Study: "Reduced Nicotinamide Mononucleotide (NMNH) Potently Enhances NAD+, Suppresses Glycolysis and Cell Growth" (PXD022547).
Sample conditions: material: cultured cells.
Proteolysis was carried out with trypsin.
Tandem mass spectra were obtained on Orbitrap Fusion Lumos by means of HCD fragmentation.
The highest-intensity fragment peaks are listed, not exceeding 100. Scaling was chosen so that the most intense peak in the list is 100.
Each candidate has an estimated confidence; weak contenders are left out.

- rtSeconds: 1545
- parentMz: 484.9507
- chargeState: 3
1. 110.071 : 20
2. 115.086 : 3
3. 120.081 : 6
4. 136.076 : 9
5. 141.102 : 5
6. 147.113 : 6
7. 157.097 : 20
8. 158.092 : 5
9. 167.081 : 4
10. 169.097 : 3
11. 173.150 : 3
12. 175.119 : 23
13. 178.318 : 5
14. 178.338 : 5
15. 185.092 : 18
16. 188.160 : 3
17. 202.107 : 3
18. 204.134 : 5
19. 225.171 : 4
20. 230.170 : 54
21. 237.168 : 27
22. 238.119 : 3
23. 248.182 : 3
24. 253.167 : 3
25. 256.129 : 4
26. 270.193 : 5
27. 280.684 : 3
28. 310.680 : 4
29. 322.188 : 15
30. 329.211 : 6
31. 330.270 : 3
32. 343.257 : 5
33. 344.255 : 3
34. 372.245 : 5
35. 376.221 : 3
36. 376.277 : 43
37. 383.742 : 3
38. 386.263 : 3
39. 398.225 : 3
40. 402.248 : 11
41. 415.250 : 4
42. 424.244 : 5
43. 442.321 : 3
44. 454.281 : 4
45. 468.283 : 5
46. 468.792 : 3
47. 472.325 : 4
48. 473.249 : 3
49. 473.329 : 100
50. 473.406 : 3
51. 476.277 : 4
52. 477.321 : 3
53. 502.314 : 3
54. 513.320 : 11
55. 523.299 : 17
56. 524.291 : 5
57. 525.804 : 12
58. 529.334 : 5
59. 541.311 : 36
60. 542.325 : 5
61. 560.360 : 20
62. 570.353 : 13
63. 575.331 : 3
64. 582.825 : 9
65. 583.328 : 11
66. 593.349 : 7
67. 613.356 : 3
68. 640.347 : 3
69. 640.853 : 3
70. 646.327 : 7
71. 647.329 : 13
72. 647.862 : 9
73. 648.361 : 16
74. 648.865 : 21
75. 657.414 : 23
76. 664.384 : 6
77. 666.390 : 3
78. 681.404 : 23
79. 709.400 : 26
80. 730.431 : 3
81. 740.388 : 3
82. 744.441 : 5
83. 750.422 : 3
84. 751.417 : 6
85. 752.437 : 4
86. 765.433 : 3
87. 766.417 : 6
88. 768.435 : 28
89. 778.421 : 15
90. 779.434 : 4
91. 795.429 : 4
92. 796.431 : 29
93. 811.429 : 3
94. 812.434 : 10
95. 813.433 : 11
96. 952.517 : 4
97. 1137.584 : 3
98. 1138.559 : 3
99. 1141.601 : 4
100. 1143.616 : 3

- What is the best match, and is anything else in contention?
  RLPSSPASPSPK[TMT6plex]
Estimated confidence: high

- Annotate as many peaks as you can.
  m/z 141.102: internal-PA-CO
m/z 157.097: internal-PS-CO
m/z 167.081: internal-PS-H2O
m/z 169.097: internal-PA
m/z 175.119: b3-H2O^2
m/z 185.092: internal-PS
m/z 230.170: tag ion
m/z 237.168: y2^2
m/z 238.119: internal-SPA-H2O
m/z 253.167: b2-NH3
m/z 256.129: internal-SPA
m/z 270.193: b2
m/z 280.684: y3^2
m/z 310.680: b6-H2O^2
m/z 329.211: y4^2
m/z 376.277: y1
m/z 454.281: b4
m/z 473.329: y2
m/z 523.299: b5-H2O
m/z 541.311: b5
m/z 560.360: y3
m/z 583.328: y10-H2O^2
m/z 657.414: y4
m/z 681.404: a7
m/z 709.400: b7
m/z 744.441: y5
m/z 768.435: a8
m/z 778.421: b8-H2O
m/z 796.431: b8